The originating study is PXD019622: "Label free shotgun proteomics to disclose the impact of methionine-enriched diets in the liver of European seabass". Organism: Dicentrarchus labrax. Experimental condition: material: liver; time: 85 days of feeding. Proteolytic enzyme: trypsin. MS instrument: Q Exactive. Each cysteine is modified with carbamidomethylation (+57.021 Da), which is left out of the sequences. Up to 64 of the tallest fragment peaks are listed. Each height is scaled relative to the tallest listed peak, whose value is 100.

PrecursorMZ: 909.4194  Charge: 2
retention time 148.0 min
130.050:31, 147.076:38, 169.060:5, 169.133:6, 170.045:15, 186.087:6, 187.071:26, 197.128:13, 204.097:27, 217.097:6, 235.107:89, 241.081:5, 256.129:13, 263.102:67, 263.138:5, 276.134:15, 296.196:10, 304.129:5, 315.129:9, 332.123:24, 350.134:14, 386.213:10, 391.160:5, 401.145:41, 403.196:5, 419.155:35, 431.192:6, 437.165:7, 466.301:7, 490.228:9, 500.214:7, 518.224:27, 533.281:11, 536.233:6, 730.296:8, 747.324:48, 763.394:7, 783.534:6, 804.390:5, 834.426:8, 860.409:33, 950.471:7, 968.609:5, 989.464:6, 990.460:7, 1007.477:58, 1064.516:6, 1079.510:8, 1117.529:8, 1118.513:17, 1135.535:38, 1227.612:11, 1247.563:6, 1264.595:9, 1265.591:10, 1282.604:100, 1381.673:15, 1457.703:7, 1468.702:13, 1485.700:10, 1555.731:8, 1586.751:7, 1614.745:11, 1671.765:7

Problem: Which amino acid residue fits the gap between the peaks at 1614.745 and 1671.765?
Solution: They sit 57.020 apart, and that matches glycine (G) (residue mass 57.021).

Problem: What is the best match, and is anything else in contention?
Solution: DFSSVFQFLREEEGQ - confident, 99%

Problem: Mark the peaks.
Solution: 130.050 (y1-NH3), 147.076 (y1), 186.087 (y2-H2O), 187.071 (y2-NH3), 204.097 (y2), 235.107 (a2), 263.102 (b2), 276.134 (FQ internal), 315.129 (y3-H2O), 332.123 (b3-H2O), 350.134 (b3), 419.155 (b4-H2O), 437.165 (b4), 518.224 (b5-H2O), 536.233 (b5), 730.296 (y6-NH3), 747.324 (y6), 860.409 (y7), 989.464 (y8-H2O), 1007.477 (y8), 1117.529 (y9-H2O), 1118.513 (y9-NH3), 1135.535 (y9), 1227.612 (b10), 1264.595 (y10-H2O), 1265.591 (y10-H2O isotope), 1282.604 (y10), 1381.673 (y11), 1457.703 (a12), 1468.702 (y12), 1485.700 (b12), 1555.731 (y13), 1586.751 (a13), 1614.745 (b13), 1671.765 (b14)

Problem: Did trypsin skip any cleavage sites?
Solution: 1 skipped, after R10.

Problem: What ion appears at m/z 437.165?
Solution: Peak m/z 437.165 -> b4: the first 4 residues (DFSS), charge 1+.